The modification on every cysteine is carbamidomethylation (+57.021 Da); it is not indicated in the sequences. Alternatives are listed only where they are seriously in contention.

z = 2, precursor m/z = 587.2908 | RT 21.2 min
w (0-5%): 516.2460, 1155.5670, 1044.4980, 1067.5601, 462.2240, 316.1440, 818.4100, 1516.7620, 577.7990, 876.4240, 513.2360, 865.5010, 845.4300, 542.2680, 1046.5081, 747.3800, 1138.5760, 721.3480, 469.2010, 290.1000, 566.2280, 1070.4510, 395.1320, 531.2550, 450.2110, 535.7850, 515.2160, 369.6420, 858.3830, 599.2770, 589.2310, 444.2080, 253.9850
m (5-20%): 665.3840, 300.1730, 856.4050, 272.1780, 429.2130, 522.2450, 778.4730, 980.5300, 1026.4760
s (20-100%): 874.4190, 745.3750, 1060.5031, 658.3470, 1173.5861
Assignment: LWESPVEADK (very strong)
Chemical formula: C53H80N12O18 | Error: -3.7 ppm | Backbone bonds with an ion: 5 of 9 | Protein: NADH dehydrogenase 1 alpha subcomplex subunit 5 (AM587_10011165, W2G5D4) | Residues: 107-116 | Organism: Phytophthora nicotianae | Order not fixed by the main ion series: P5-V6, E7-K10
Explained peaks: 874.4190: y8+, 745.3750: y7+, 1060.5031: y9+, 658.3470: y6+, 1173.5861: parent+, 300.1730: b2+, 856.4050: y8-H2O+, 272.1780: a2+, 429.2130: b3+, 522.2450: y9-NH3++, 516.2460: b4+, 462.2240: y4+, 444.2080: y4-H2O+

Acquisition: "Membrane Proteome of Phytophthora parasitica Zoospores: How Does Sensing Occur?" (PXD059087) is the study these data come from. Sample from Phytophthora nicotianae. Proteins were subjected to digestion with trypsin. The mass spectrometer was timsTOF Pro.